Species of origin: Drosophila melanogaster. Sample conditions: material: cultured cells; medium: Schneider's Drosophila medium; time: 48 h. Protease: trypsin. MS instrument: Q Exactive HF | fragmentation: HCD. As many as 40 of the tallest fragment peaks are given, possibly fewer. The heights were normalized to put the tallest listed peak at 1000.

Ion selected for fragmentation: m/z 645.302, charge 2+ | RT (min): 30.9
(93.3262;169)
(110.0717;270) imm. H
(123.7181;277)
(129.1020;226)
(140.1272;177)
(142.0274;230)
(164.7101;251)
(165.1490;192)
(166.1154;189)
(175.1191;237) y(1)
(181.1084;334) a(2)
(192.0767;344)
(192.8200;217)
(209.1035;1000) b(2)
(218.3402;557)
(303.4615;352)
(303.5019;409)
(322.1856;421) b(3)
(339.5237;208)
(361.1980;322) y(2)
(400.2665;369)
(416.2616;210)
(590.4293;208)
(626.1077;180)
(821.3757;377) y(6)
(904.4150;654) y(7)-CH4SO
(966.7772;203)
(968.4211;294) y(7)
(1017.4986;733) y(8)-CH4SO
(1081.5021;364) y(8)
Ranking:
1. AHLM[Oxidation]TETEWR: 99%
Monoisotopic mass: 1288.5870 Da; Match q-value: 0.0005; From protein: Cyclin-dependent kinases regulatory subunit (Cks85A, Q9VHN1); Location: 35-44; Protein's organism: Drosophila melanogaster; Observed mass: 1288.589 Da; Order not fixed by the main ion series: A1-H2, T5-E8